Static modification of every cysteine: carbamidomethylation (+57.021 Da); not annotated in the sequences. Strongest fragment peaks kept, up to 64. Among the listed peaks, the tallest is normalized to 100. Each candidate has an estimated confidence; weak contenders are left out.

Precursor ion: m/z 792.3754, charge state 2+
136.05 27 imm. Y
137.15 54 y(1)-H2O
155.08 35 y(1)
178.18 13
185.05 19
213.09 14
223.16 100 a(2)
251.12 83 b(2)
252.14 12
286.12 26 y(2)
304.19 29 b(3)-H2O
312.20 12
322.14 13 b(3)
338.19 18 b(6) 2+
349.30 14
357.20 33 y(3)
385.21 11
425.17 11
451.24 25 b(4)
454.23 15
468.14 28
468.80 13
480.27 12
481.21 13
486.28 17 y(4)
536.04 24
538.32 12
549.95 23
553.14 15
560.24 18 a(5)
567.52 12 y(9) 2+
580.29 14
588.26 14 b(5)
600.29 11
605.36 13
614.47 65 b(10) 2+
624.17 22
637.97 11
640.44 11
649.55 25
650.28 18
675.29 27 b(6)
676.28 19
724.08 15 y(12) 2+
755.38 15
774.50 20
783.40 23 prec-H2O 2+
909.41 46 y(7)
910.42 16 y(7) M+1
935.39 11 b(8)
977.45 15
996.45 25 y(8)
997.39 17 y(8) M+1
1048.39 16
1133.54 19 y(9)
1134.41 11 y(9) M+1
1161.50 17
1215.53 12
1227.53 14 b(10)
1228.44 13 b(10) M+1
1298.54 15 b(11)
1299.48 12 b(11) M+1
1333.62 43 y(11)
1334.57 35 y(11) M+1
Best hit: HLAEHSPYYEAMK(+8)
Match probability: 99%
Modifications: a heavy SILAC label on K13
Formula: C65[13C]6H102N16[15N]2O21S
Precursor mass error: +2.1 ppm
Share of listed intensity explained: 65%
Cleavages seen: 11 of 12
Protein's organism: Homo sapiens
Measured neutral mass: 1582.736 Da
Order not fixed by the main ion series: P7-Y8

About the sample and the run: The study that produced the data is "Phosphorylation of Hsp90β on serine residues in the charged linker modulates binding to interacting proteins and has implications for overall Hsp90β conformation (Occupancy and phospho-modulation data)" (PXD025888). The sample derives from Homo sapiens. What were the spectra measured on? Orbitrap Fusion. Fragment masses are of low resolution, good to about 0.5 m/z.